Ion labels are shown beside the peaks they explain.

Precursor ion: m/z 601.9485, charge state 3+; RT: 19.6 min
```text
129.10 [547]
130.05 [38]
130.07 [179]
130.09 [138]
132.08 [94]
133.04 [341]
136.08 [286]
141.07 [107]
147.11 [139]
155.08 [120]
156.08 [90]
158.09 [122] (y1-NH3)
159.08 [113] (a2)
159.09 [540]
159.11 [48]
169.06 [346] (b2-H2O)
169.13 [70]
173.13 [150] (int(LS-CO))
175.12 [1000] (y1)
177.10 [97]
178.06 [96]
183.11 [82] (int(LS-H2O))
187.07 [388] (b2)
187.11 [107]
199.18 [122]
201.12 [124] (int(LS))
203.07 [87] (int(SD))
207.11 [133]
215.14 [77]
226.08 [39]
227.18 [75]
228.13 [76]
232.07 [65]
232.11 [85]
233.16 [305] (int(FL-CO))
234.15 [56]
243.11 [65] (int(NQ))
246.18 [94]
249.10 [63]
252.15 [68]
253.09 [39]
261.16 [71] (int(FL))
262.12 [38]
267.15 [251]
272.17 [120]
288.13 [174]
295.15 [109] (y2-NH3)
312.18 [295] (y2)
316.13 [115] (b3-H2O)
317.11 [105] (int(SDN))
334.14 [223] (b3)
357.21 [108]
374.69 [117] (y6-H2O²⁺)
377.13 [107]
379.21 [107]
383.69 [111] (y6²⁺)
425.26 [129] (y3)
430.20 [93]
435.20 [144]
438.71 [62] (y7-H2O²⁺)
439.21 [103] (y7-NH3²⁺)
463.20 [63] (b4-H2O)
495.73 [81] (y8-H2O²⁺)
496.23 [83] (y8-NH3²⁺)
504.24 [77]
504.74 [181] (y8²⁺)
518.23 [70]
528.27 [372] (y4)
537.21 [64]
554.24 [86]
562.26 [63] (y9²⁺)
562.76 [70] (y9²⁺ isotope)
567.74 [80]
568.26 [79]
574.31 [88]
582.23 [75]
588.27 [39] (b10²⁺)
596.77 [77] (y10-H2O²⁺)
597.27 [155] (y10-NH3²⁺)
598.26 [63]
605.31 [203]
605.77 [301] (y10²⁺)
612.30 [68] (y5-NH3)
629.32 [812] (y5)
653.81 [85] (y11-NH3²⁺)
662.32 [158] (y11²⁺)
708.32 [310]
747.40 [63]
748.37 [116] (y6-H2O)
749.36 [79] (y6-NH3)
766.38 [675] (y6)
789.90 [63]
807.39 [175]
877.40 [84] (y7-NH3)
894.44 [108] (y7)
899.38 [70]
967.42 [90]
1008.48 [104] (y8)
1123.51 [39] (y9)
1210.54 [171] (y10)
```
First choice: EGFFLSDNQHTCIHR
Conf.: 99%
Next best: none close
Mods: none
Precursor error: +4.3 ppm
Share of listed intensity explained: 55%
Backbone bonds with an ion: 13 of 14
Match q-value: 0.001
Observed mass: 1802.824 Da

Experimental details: Taxonomy: Homo sapiens. Proteolysis was carried out with trypsin. The measurements used Q Exactive as the mass spectrometer and HCD for fragmentation.